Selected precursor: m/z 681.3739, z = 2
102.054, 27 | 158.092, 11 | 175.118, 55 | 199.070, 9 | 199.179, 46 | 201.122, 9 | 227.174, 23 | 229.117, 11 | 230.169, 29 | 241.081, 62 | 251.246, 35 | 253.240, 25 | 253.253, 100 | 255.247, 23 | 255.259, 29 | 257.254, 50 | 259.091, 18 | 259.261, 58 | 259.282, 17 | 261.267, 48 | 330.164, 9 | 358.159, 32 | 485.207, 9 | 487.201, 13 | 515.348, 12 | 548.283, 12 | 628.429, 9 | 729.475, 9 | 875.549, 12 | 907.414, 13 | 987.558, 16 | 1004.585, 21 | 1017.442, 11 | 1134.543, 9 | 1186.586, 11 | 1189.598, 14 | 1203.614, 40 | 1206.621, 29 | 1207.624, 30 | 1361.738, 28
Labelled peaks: y1 at 175.12 | y5 at 875.55 | y6 at 1004.59 | b2 at 259.09 | b3 at 358.16 | b4 at 487.20 | y1-NH3 at 158.09 | y2-NH3 at 515.35 | y3-NH3 at 628.43 | y4-NH3 at 729.48 | y6-NH3 at 987.56 | b2-H2O at 241.08 | a1 at 102.05 | a3 at 330.16 | prec at 1361.74 | tag ion at 230.17
Peptide call: [+42.0106]-SEVEETLK[+229.1629]R
Match probability: 99%
PTMs: acetylation on the N-terminus and a TMT 6/10/11-plex tag on K8
Monoisotopic mass: 1360.7401 Da
From protein: Dynein light chain roadblock (MGAL_10B074721, A0A8B6BRC4)
Protein positions: 2-10
Organism: Mytilus galloprovincialis
Neutral mass: 1360.733 Da
Order not fixed by the main ion series: S1-E2, E5-K8

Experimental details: Source organism: Mytilus galloprovincialis. The sample: material: oocytes; multiplexed conditions: seawater control, DMSO 1.5 M, ethylene glycol 1.5 M, each cryoprotectant with flash freezing or monitored slow freezing; fraction: 1. Digestion was done with trypsin. Mass spectrometer used: LTQ Orbitrap Elite.